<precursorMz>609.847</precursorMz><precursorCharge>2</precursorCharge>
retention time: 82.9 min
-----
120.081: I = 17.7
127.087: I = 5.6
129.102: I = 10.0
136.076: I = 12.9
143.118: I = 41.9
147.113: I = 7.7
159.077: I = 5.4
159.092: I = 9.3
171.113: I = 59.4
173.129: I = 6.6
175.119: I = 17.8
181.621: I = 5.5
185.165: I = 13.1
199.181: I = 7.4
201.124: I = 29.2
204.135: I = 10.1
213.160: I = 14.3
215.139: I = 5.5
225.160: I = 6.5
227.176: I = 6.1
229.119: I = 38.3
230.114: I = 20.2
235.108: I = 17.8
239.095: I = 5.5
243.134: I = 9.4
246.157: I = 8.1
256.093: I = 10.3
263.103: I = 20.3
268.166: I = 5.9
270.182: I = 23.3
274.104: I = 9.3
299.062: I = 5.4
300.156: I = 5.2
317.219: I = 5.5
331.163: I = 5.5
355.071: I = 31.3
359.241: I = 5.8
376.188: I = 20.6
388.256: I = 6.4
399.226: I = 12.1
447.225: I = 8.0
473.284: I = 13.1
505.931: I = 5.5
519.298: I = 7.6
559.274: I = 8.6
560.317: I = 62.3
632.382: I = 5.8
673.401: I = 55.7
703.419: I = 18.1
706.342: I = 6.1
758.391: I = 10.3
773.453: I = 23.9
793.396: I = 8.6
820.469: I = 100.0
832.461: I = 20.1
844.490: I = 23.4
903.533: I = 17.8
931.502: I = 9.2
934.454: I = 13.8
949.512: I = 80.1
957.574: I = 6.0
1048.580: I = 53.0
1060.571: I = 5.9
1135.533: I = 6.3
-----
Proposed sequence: AVVEFLSNLAR
Certainty: 99%
Mods: none
Formula: C55H91N15O16
Calculated monoisotopic mass: 1217.6768 Da
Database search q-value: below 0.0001
Fragment assignments: 120.081 Imm-F; 143.118 a(2); 171.113 b(2); 173.129 internal LS-CO; 175.119 y(1); 201.124 internal LS; 229.119 internal VE; 246.157 y(2); 270.182 b(3); 359.241 y(3); 376.188 internal VEF; 399.226 b(4); 473.284 y(4); 560.317 y(5); 673.401 y(6); 820.469 y(7); 931.502 y(8)-H2O; 949.512 y(8); 1048.580 y(9)
Another precursor seems to contribute: VWDLFPEADK (2+, m/z 610.30): 147.113 y(1); 559.274 y(5); 706.342 y(6); 758.391 b(6); 934.454 y(8)

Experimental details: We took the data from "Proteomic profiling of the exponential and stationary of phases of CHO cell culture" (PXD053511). The sample analysed here came from Cricetulus griseus. Experimental condition: strain: CHO-K1GS (non-antibody producing); material: cell pellet; medium: CD FortiCHO with 4 mM L-glutamine; treatment: cycloheximide before harvest; dose: 100 µg/ml for 5 min; time: 96 h (exponential phase). The proteins were cleaved with trypsin. Instrument: Orbitrap Eclipse; fragmentation: HCD.